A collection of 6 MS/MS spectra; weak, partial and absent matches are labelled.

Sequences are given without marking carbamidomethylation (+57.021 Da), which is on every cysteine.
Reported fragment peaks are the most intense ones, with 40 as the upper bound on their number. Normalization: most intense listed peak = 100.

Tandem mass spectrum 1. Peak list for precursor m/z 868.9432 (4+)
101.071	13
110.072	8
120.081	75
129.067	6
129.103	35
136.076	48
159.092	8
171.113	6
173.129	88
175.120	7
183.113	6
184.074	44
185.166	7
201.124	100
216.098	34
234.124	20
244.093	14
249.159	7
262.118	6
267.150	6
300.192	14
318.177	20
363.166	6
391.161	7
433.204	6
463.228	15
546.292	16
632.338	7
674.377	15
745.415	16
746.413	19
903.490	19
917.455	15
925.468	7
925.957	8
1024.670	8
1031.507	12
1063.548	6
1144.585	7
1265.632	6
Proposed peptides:
1. SLVTNFFDQAEETFVKIEEVLNNEKLDNGK isolated at M+2 85%
Monoisotopic mass: 3469.7253 Da | Precursor neutral mass: 3471.744 Da (M+2 peak)
What each peak is: 318.177 is y3 +NGK; 433.204 is y4 +D; 546.292 is y5 +L; 674.377 is y6 +K; 917.455 is y8 +NE; 1031.507 is y9 +N; 1144.585 is y10 +L; 201.124 is b2 +SL; 300.192 is b3 +V; 129.103 is y1-H2O; 1265.632 is y22-NH3++; 183.113 is b2-H2O; 173.129 is a2; 216.098 is internal TN; 234.124 is internal NF-CO; 244.093 is internal DQ; 262.118 is internal NF; 363.166 is internal TNF; 391.161 is internal FDQ; 101.071 is immonium Q; 120.081 is immonium F

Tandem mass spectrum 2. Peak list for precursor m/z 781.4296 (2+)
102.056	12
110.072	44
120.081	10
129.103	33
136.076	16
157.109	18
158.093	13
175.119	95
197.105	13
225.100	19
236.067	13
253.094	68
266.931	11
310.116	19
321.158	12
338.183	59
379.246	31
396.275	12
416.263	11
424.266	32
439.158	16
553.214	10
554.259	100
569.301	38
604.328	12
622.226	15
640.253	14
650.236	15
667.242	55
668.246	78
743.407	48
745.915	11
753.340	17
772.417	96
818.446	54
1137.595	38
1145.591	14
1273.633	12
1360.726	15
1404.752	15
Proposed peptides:
1. RGPLPPAEPTEQIR isolated at M+1 90%
Monoisotopic mass: 1559.8420 Da | Precursor neutral mass: 1560.845 Da (M+1 peak)
What each peak is: 175.119 is y1 +R; 416.263 is y3 +QI; 743.407 is y6 +PTE; 1137.595 is y10; 569.301 is y10++; 1404.752 is y13 +GPL; 424.266 is b4; 818.446 is b8; 1145.591 is b11 +PTE; 1273.633 is b12 +Q; 157.109 is y1-H2O; 158.093 is y1-NH3; 197.105 is b2-NH3; 396.275 is a4; 772.417 is p-NH3++; 102.056 is immonium E

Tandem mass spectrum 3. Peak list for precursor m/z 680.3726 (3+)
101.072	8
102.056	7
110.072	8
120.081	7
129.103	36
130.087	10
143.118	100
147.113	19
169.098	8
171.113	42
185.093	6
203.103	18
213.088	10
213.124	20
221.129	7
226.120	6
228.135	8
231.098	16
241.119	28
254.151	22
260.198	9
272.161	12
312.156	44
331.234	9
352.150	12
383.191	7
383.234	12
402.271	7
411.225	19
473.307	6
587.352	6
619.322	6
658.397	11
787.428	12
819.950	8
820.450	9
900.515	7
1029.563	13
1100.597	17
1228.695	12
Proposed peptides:
1. AVTEPE(me)AVKAELEANAAAIK 80%
Precursor neutral mass: 2038.096 Da
What each peak is: 147.113 is y1 +K; 260.198 is y2 +I; 331.234 is y3 +A; 402.271 is y4 +A; 473.307 is y5 +A; 587.352 is y6 +N; 658.397 is y7 +A; 787.428 is y8 +E; 900.515 is y9 +L; 1029.563 is y10 +E; 1100.597 is y11 +A; 1228.695 is y12 +K; 819.950 is y16++; 171.113 is b2 +AV; 272.161 is b3 +T; 129.103 is y1-H2O; 130.087 is y1-NH3; 254.151 is b3-H2O; 383.191 is b4-H2O; 143.118 is a2; 203.103 is internal TE-CO; 213.088 is internal TE-H2O; 213.124 is internal PE(me)-CO; 231.098 is internal TE; 241.119 is internal PE(me); 312.156 is internal PE(me)A; 411.225 is internal PE(me)AV; 102.056 is immonium E; 820.450 is y16++ M+1

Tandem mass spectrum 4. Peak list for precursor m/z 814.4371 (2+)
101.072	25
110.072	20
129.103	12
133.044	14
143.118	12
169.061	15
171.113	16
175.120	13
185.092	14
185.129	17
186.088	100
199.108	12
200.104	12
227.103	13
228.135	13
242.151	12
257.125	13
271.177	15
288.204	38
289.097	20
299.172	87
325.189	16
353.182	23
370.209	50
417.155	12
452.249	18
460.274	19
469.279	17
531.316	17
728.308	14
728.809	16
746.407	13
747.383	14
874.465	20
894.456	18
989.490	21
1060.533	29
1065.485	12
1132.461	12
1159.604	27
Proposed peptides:
1. ANIAVVADGASQAGLE(me)K 85%
Monoisotopic mass: 1626.8577 Da | Precursor mass error: +1.2 ppm | Precursor neutral mass: 1626.860 Da
What each peak is: 460.274 is y4; 531.316 is y5 +A; 746.407 is y7 +SQ; 874.465 is y9 +GA; 989.490 is y10 +D; 1060.533 is y11 +A; 1159.604 is y12 +V; 186.088 is b2 +AN; 299.172 is b3 +I; 370.209 is b4 +A; 469.279 is b5 +V; 129.103 is y1-H2O; 169.061 is b2-NH3; 353.182 is b4-NH3; 452.249 is b5-NH3; 271.177 is a3; 143.118 is internal AV-CO; 171.113 is internal AV; 185.129 is internal IA; 200.104 is internal QA; 228.135 is internal NI; 242.151 is internal AGL; 257.125 is internal QAG; 101.072 is immonium Q

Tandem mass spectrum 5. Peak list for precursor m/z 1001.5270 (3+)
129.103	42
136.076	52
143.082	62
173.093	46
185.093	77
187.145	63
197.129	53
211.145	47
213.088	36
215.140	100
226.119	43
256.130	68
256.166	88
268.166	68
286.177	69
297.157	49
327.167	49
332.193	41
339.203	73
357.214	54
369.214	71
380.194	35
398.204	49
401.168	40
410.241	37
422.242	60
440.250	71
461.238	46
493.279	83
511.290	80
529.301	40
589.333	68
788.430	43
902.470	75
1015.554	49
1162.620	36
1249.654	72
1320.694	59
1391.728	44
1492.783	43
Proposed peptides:
1. AALTTALTISTETYATAASFLNAQKENAK isolated at M+2 99%
Monoisotopic mass: 2999.5451 Da | Precursor neutral mass: 3001.559 Da (M+2 peak)
What each peak is: 332.193 is y3 +NAK; 461.238 is y4 +E; 589.333 is y5 +K; 788.430 is y7 +AQ; 902.470 is y8 +N; 1015.554 is y9 +L; 1162.620 is y10 +F; 1249.654 is y11 +S; 1320.694 is y12 +A; 1391.728 is y13 +A; 1492.783 is y14 +T; 143.082 is b2 +AA; 256.166 is b3 +L; 357.214 is b4 +T; 529.301 is b6 +TA; 129.103 is y1-H2O; 339.203 is b4-H2O; 440.250 is b5-H2O; 511.290 is b6-H2O; 173.093 is internal TA; 187.145 is internal LT-CO; 197.129 is internal LT-H2O; 215.140 is internal LT; 268.166 is internal ALT-H2O; 286.177 is internal ALT; 136.076 is immonium Y

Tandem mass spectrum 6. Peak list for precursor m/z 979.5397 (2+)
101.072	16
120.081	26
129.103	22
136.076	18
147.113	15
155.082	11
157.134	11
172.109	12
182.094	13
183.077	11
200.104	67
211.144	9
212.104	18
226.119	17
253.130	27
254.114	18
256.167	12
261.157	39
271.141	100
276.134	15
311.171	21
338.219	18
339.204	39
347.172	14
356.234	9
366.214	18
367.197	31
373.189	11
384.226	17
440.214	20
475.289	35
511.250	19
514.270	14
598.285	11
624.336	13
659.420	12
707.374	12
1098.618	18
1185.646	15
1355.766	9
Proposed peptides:
1. QAAIFAGLSPNVEAITINK isolated at M+1 99%
Monoisotopic mass: 1956.0680 Da | Precursor neutral mass: 1957.065 Da (M+1 peak)
What each peak is: 147.113 is y1 +K; 261.157 is y2 +N; 475.289 is y4 +TI; 1098.618 is y10; 1185.646 is y11 +S; 1355.766 is y13 +GL; 200.104 is b2 +QA; 271.141 is b3 +A; 384.226 is b4 +I; 129.103 is y1-H2O; 182.094 is b2-H2O; 183.077 is b2-NH3; 253.130 is b3-H2O; 254.114 is b3-NH3; 366.214 is b4-H2O; 367.197 is b4-NH3; 514.270 is b5-NH3; 101.072 is a1; 172.109 is a2; 212.104 is internal PN; 256.167 is internal AAI; 276.134 is internal FAG; 311.171 is internal PNV; 440.214 is internal PNVE; 511.250 is internal PNVEA; 624.336 is internal PNVEAI; 120.081 is immonium F

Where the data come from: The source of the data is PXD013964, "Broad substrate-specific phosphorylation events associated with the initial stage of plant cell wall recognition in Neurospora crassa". The sample was taken from Neurospora crassa. Recorded for this sample: strain: FGSC 2489; genotype: wild type; medium: Vogel's salts, pre-grown on 2% sucrose; treatment: cellobiose; dose: 0.5%; time: 2 minute. For digestion, trypsin was used. Which instrument? Q Exactive.